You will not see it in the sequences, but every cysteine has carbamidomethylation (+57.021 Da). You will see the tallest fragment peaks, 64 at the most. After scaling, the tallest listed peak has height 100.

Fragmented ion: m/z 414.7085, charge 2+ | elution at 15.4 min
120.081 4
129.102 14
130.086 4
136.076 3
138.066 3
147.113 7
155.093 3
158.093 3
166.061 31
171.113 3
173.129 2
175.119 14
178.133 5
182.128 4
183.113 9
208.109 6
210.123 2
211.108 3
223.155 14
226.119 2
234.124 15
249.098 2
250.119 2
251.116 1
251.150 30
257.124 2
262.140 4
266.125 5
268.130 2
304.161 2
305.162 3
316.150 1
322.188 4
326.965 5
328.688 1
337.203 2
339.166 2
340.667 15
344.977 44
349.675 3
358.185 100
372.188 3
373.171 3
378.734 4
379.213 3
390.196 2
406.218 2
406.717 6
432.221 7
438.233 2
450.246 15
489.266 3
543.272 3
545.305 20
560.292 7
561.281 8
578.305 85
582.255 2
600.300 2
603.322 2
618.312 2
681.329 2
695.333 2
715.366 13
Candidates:
* [Gln->pyro-Glu]-QVEVQDK 0.90
Calculated monoisotopic mass: 827.4025 Da | Precursor mass error: -0.1 ppm | Share of listed intensity explained: 10% | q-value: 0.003
Labelled peaks: 129.102 y1-H2O, 130.086 y1-NH3, 147.113 y1, 183.113 a2, 211.108 b2, 262.140 y2, 372.188 y3-H2O, 373.171 y3-NH3, 390.196 y3, 489.266 y4, 600.300 y5-H2O, 618.312 y5

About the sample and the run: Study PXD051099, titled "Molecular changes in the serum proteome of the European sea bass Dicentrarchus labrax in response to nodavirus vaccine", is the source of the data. Sample from Dicentrarchus labrax. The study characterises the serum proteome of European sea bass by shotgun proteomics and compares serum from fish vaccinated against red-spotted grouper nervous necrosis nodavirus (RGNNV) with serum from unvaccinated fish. Protease: trypsin. Instrument of acquisition: Orbitrap Exploris 480.